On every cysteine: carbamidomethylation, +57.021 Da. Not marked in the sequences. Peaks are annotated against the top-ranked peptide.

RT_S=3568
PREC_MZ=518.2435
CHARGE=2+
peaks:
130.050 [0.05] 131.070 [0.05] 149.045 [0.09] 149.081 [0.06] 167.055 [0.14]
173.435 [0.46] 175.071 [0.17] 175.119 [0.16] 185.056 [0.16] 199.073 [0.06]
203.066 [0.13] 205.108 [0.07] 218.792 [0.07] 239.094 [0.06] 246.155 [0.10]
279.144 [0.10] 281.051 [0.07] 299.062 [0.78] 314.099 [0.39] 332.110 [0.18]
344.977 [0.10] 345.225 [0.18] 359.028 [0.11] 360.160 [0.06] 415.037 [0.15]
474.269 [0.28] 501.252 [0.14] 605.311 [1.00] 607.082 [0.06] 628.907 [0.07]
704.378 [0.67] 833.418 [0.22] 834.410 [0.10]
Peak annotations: y1 (175.119) | y2 (246.155) | y3 (345.225) | y4 (474.269) | y5 (605.311) | y6 (704.378) | y7 (833.418) | b2 (203.066) | b3 (332.110) | b2-H2O (185.056) | b3-H2O (314.099) | a2 (175.071) | internal-EVM (360.160)
Interpretation: DSEVMEVAR, 0.99
Mods: none; Precursor mass error: +2.1 ppm; Intensity explained: 57%; Bonds covered: 7 of 8; From protein: A-kinase anchor protein 12 (Akap12, Q9WTQ5)

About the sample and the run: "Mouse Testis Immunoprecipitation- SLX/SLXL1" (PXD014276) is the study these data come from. The sample material stems from Mus musculus. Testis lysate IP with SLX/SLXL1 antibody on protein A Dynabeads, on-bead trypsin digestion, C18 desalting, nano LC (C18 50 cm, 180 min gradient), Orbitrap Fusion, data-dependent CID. Sample details: material: testis lysate; treatment: SLX/SLXL1 antibody immunoprecipitation. Digestion enzyme: trypsin. The fragmentation method was HCD.